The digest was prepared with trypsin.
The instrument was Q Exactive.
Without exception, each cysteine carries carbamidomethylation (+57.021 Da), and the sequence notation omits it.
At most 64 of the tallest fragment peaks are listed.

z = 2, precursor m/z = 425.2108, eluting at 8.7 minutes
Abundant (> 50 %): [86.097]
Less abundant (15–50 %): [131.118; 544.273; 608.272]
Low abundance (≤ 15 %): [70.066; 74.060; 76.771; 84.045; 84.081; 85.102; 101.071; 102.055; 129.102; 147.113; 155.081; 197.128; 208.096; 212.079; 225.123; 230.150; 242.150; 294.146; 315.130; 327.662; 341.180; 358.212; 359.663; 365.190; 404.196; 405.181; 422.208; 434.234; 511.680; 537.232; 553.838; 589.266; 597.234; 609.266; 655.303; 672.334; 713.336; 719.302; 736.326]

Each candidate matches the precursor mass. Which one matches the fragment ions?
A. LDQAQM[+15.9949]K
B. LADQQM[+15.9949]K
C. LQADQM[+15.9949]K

LQADQM[+15.9949]K, option C.

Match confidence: firm
Labelled peaks: 84.045 is imm(Q-NH3); 84.081 is imm(K-NH3); 86.097 is imm(L/I); 101.071 is imm(Q); 129.102 is y1-H2O; 147.113 is y1; 225.123 is b2-NH3; 230.150 is y2-CH4SO; 242.150 is b2; 294.146 is y2; 315.130 is QAD internal; 359.663 is y6-H2O^2+; 404.196 is y3-H2O; 405.181 is y3-NH3; 422.208 is y3; 537.232 is y4; 544.273 is y5-CH4SO; 608.272 is y5; 672.334 is y6-CH4SO; 719.302 is y6-NH3; 736.326 is y6